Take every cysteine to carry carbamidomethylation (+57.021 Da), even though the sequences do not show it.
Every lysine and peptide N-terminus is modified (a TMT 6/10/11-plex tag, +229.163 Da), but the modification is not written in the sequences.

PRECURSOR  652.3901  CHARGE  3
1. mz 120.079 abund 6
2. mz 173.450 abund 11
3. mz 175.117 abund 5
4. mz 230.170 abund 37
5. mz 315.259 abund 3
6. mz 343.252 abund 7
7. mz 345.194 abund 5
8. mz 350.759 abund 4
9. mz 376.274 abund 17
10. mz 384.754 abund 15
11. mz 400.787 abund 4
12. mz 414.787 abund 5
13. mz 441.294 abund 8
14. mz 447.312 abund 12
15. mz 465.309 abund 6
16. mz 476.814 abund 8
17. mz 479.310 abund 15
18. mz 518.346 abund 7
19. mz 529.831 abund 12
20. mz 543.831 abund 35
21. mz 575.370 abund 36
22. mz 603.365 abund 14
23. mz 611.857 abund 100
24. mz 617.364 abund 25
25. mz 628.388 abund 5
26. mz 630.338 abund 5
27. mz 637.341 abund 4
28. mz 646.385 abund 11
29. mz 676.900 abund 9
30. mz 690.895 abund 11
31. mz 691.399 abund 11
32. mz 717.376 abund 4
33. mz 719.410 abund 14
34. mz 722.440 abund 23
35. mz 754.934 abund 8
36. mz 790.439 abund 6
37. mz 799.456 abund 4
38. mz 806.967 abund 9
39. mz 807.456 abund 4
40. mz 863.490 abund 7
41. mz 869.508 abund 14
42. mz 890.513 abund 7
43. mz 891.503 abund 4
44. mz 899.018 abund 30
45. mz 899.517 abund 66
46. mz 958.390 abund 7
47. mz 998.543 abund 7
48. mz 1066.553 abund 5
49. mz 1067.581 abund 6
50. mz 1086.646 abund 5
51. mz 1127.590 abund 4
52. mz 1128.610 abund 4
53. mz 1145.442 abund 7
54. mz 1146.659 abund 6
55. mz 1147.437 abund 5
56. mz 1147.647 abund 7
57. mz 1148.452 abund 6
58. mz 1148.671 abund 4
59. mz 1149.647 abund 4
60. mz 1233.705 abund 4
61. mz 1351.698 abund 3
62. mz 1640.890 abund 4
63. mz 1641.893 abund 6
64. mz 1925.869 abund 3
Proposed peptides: {"LKQEEFFGAAK": "99%"}
PTMs: only the fixed ones
Chemical formula: C83[13C]12H150N17[15N]3O23
Monoisotopic mass: 1954.1496 Da
Precursor mass error: -0.6 ppm
Intensity explained: 45%
Cleavages seen: 10 of 10
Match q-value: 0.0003
Precursor neutral mass: 1954.148 Da
Order not shown by the fragments: none
Peaks accounted for: 120.08 is imm(F) | 230.17 is cleaved tag | 315.26 is a1 | 343.25 is b1 | 350.76 is b2(2+) | 376.27 is y1 | 414.79 is b3(2+) | 447.31 is y2 | 479.31 is b4(2+) | 518.35 is y3 | 543.83 is b5(2+) | 575.37 is y4 | 617.36 is b6(2+) | 646.39 is precursor-H2O(3+) | 690.90 is b7(2+) | 691.40 is b7(2+) isotope | 719.41 is b8(2+) | 722.44 is y5 | 754.93 is b9(2+) | 790.44 is b10(2+) | 806.97 is y10(2+) | 869.51 is y6 | 998.54 is y7 | 1086.65 is b5 | 1127.59 is y8 | 1233.71 is b6

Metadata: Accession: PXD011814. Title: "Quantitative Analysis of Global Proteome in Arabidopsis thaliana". Organism of origin: Arabidopsis thaliana. Cleaved with trypsin. These are HCD spectra acquired on Q Exactive.